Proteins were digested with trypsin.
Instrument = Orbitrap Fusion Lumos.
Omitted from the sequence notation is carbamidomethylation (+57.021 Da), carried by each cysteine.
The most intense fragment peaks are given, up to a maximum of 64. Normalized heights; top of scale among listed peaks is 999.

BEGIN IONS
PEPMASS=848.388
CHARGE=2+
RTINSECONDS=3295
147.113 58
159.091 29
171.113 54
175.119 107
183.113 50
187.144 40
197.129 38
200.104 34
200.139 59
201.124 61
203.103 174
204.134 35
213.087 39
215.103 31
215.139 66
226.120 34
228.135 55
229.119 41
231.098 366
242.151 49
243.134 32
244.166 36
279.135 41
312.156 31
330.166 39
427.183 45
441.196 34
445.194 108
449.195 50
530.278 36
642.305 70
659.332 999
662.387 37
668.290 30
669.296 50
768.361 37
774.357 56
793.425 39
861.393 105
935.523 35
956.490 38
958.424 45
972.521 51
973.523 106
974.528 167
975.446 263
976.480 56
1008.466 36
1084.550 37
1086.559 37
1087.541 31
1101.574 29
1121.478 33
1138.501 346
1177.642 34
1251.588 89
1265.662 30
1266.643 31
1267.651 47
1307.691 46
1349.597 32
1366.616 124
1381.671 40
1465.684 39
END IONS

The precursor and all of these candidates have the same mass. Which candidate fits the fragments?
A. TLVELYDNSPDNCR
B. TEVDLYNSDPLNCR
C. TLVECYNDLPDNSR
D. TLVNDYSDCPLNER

Choose B, TEVDLYNSDPLNCR. Matches (b and y ions) = 3 for A, 13 for B, 2 for C and 2 for D.

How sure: 99%
Peak labels: 175.119 is y1, 200.139 is int LN-CO, 201.124 is int EV-CO, 203.103 is a2, 213.087 is b2-H2O, 215.103 is int VD, 228.135 is int LN, 229.119 is int EV, 231.098 is b2, 312.156 is b3-H2O, 330.166 is b3, 427.183 is b4-H2O, 445.194 is b4, 449.195 is y3, 642.305 is y5-NH3, 659.332 is y5, 774.357 is y6, 861.393 is y7, 975.446 is y8, 1121.478 is y9-NH3, 1138.501 is y9, 1251.588 is y10, 1349.597 is y11-NH3, 1366.616 is y11, 1465.684 is y12